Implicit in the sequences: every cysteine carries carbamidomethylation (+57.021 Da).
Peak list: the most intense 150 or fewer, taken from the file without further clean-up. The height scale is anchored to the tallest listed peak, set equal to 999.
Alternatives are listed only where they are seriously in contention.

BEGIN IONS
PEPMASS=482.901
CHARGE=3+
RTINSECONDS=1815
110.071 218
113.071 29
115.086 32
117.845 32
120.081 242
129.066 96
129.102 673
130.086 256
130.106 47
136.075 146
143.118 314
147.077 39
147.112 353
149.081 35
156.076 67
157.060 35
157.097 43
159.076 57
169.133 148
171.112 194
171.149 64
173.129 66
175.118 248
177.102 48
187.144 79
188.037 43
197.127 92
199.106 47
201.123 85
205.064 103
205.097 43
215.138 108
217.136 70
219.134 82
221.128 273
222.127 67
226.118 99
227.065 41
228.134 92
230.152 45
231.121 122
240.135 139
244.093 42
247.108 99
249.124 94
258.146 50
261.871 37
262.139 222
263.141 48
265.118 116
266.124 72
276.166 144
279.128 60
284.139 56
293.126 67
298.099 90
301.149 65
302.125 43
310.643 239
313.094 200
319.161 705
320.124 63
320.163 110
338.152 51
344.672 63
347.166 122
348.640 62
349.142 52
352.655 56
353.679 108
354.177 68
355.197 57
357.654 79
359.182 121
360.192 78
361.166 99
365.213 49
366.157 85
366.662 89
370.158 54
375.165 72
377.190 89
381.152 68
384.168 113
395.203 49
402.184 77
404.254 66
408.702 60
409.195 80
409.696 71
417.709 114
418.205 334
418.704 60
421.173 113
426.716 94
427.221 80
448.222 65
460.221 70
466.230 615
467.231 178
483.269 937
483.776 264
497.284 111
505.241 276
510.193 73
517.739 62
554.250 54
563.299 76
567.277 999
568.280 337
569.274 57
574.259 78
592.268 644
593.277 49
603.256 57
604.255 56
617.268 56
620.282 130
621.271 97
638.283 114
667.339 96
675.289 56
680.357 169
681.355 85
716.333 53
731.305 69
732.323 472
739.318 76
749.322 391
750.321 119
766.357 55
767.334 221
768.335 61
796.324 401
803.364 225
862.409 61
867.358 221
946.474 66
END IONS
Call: EKHQDEITFGDK - 99%
Residues the ladder does not order: E1-K2, Q4-D5
Fragment assignments: immonium H at 110.071; immonium F at 120.081; y1-18 at 129.102; y1-17 at 130.086; y1-18 13C at 130.106; y1 at 147.112; a2 at 230.152; b2-18 at 240.135; b2 at 258.146; y2 at 262.139; y2 13C at 263.141; y5(2+) at 284.139; y3-18 at 301.149; b5-18(2+) at 310.643; y3 at 319.161; int. FGD at 320.124; y3 13C at 320.163; b6-18(2+) at 375.165; b3-18 at 377.190; int. HQD at 381.152; b6(2+) at 384.168; b3 at 395.203; int. TFGD at 421.173; y4-18 at 448.222; y4 at 466.230; y4 13C at 467.231; int. HQDE at 510.193; y9-18(2+) at 517.739; y5 at 567.277; y5 13C at 568.280; b5-18 at 620.282; b5-17 at 621.271; b5 at 638.283; y6 at 680.357; y6 13C at 681.355; b6-18 at 749.322; b6-18 13C at 750.321; b6 at 767.334; b6 13C at 768.335; b7-18 at 862.409

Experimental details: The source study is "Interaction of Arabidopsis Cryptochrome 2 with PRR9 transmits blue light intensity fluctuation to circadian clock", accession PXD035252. Species sampled: Arabidopsis thaliana. Digestion: trypsin. MS instrument: Orbitrap Fusion Lumos | fragmentation: HCD.